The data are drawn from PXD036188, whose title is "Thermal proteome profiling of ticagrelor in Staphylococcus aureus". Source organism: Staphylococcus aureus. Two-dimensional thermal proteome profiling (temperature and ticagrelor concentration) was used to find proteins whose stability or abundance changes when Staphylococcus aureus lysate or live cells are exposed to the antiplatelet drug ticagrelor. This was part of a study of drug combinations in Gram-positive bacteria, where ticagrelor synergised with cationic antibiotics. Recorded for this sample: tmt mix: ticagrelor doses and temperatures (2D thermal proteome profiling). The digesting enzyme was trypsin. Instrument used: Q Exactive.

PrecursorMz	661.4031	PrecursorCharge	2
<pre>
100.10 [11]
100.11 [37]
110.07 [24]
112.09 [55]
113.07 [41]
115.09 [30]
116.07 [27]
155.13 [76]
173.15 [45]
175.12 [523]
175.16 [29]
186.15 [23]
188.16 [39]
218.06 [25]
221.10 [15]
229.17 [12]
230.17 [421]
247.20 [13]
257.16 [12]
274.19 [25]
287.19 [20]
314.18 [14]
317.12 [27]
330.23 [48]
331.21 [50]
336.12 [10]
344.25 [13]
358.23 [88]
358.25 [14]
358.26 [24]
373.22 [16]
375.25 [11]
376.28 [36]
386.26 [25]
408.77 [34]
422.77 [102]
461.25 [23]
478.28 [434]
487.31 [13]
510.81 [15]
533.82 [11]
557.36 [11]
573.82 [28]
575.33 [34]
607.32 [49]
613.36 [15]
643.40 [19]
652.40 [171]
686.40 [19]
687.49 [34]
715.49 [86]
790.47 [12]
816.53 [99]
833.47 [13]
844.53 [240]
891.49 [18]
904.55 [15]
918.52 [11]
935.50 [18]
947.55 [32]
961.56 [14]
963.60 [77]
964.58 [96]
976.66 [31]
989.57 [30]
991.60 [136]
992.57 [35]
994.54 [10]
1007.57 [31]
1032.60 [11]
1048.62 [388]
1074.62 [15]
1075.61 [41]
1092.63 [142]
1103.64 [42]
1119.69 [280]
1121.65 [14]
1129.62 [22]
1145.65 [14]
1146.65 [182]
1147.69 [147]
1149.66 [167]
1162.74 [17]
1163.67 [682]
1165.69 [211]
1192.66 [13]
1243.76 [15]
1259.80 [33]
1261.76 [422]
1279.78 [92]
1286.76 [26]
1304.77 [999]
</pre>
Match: [TMT6plex]-QK[TMT6plex]EFGVR, 0.99
Modifications: a TMT 6/10/11-plex tag on the N-terminus and a TMT 6/10/11-plex tag on K2
Chemical formula: C54[13C]8H102N14[15N]2O15
Precursor mass error: -0.2 ppm
Explained intensity: 45%
From protein: Probable glycine dehydrogenase (decarboxylating) subunit 2 (gcvPB, P64219)
Location: 390-396
Protein's organism: Staphylococcus aureus
What each peak is:
- 112.09: immonium R-NH3
- 175.12: y1
- 230.17: tag ion
- 257.16: y2-NH3
- 274.19: y2
- 314.18: y3-NH3
- 330.23: a1
- 331.21: y3
- 358.23: b1
- 461.25: y4-NH3
- 478.28: y4
- 607.32: y5
- 652.40: prec-H2O++
- 687.49: a2
- 715.49: b2
- 816.53: a3
- 844.53: b3
- 947.55: y6-NH3
- 963.60: a4
- 964.58: y6
- 991.60: b4
- 1048.62: b5
- 1119.69: a6
- 1147.69: b6